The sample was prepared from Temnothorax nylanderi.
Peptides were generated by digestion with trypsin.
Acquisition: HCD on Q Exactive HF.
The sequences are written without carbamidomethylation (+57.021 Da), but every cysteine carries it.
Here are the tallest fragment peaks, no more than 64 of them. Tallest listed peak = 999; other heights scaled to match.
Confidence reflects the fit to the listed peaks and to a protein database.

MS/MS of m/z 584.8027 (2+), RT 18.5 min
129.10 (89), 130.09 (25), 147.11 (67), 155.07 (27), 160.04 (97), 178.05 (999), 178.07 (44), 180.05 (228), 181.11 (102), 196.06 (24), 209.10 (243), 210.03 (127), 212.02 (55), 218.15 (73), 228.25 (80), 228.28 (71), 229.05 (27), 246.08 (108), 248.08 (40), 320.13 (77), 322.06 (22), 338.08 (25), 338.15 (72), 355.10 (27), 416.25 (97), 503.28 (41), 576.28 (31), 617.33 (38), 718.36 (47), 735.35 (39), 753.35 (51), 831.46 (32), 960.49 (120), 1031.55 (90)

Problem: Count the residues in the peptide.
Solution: Residue count: 11.

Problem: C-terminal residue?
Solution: Lysine (K).

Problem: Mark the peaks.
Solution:
ion	m/z
y1	147.11
y2	218.15
y4	416.25
y5	503.28
y6	617.33
y7	718.36
y8	831.46
y9	960.49
y10	1031.55
b2	209.10
b3	338.15
b7	753.35
y1-H2O	129.10
y1-NH3	130.09
b3-H2O	320.13
b7-H2O	735.35
a2	181.11

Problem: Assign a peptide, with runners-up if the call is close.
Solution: HAEITNSPTAK
ID confidence: very strong, 99%

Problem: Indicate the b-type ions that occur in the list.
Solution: b2, b3 and b7.

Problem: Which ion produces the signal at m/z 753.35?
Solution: The ion b7 accounts for m/z 753.35: the first 7 residues (HAEITNS), charge 1+.

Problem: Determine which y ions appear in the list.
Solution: y1, y2, y4, y5, y6, y7, y8, y9 and y10.